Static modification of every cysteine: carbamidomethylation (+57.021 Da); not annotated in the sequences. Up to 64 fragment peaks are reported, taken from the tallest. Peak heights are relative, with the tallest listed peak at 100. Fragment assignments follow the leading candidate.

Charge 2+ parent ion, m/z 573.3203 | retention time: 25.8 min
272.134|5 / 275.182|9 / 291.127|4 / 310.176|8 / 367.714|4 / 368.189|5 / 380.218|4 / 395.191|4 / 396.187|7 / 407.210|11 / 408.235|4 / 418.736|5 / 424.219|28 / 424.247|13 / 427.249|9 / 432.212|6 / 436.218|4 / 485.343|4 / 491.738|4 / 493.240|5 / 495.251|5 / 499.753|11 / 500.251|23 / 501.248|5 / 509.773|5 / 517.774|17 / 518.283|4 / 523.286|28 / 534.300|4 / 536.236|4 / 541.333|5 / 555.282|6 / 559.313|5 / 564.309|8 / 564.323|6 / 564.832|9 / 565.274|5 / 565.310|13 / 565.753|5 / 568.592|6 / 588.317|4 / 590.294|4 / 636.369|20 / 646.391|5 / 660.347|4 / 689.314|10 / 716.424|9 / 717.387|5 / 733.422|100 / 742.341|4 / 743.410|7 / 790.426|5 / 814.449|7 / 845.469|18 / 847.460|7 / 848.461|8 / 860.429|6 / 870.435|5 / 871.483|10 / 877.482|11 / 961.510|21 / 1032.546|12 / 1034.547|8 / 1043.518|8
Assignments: 310.18 (y_2 +YK); 424.22 (y_3 +N); 523.29 (y_4 +V); 636.37 (y_5 +L); 733.42 (y_6 +P); 847.46 (y_7 +N); 961.51 (y_8 +N); 1032.55 (y_9 +A); 396.19 (b_4-17); 493.24 (b_5-17); 564.31 (precursor-18^2); 848.46 (y_7 isotope)
ID: IANNPLVNYK
Confidence: 0.99
Formula: C52H84N14O15
Error: +1.7 ppm
Bonds covered: 8 of 9
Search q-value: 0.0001
Observed mass: 1144.626 Da
Residues the ladder does not order: Y9-K10

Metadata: The sample was taken from Flavobacterium sp. F52. Sample conditions: material: whole cells; medium: minimal A medium with glucose. Digestion protease: trypsin. Recorded on Orbitrap Fusion.